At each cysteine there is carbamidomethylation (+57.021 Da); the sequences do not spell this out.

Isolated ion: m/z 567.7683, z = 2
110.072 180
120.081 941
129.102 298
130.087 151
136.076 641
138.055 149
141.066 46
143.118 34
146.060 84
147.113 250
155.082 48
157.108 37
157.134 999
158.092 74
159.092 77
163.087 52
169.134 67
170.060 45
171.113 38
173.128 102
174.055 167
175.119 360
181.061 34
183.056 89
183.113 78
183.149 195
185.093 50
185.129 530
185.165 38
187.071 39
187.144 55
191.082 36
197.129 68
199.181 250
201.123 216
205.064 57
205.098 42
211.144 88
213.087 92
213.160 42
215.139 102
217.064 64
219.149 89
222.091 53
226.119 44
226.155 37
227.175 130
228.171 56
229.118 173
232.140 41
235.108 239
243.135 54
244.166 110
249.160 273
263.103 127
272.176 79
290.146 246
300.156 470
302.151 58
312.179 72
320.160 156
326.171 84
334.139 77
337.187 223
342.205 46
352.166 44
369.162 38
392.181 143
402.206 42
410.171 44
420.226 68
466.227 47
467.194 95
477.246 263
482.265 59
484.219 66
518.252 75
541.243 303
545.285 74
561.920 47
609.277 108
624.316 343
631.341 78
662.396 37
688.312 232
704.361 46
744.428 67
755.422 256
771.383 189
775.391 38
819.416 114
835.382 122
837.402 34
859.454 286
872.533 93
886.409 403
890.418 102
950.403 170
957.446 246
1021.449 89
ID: LADFFGM(+15.99)W(+3.99)K, good
PTMs: oxidation on M7 and oxidation to kynurenine on W8
Chemical formula: C54H75N11O14S
Monoisotopic mass: 1133.5216 Da
Share of listed intensity explained: 48%
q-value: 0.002
Measured neutral mass: 1133.522 Da
Residues whose order the peaks leave open: none
Peak annotations:
120.08,immonium F
129.10,y1-H2O
130.09,y1-NH3
147.11,y1
157.13,a2
159.09,immonium W
185.13,b2
300.16,b3
320.16,y2-NH3
334.14,int(ADF)
337.19,y2
352.17,int(FFG)
410.17,int(DFF)
420.23,y3-CH4SO
467.19,y3-NH3
477.25,y4-CH4SO
484.22,y3
541.24,y4
624.32,y5-CH4SO
688.31,y5
771.38,y6-CH4SO
835.38,y6
886.41,y7-CH4SO
950.40,y7
957.45,y8-CH4SO
1021.45,y8

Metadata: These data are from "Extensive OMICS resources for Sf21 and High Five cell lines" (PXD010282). The study covers Spodoptera frugiperda and Trichoplusia ni. Sample details: strain: Sf21; material: cells; extract: tryptic peptides, high pH reversed-phase prefractionated; method: MaxQuant Andromeda peak list, HCD FTMS. Proteolytic enzyme: trypsin. Note that fragments of known charge are reported as if singly charged.